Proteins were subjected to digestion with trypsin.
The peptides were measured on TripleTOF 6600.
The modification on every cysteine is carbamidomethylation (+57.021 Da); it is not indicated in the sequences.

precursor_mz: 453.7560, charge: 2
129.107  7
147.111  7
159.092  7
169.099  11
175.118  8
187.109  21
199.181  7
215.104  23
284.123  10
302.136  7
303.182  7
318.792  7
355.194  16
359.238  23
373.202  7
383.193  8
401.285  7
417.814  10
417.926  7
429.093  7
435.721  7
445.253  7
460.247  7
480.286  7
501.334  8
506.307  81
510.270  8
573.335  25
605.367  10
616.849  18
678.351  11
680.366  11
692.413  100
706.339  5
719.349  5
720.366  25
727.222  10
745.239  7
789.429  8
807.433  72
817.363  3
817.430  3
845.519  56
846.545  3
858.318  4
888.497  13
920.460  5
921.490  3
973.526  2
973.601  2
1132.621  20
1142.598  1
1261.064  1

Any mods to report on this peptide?
Nope.

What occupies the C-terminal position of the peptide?
It is arginine (R).

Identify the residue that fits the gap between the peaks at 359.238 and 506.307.
The residue matching the gap of 147.069 is phenylalanine (F), residue mass 147.068.

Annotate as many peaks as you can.
m/z 175.118: y1
m/z 359.238: y3
m/z 506.307: y4
m/z 605.367: y5
m/z 692.413: y6
m/z 807.433: y7
m/z 215.104: b2
m/z 302.136: b3
m/z 789.429: y7-H2O
m/z 284.123: b3-H2O
m/z 383.193: b4-H2O
m/z 187.109: a2

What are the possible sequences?
VDSVFALR
P(correct): 0.99
Other contenders: none found

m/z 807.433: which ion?
Assignment for m/z 807.433: y7, i.e. the last 7 residues (DSVFALR), charge 1+.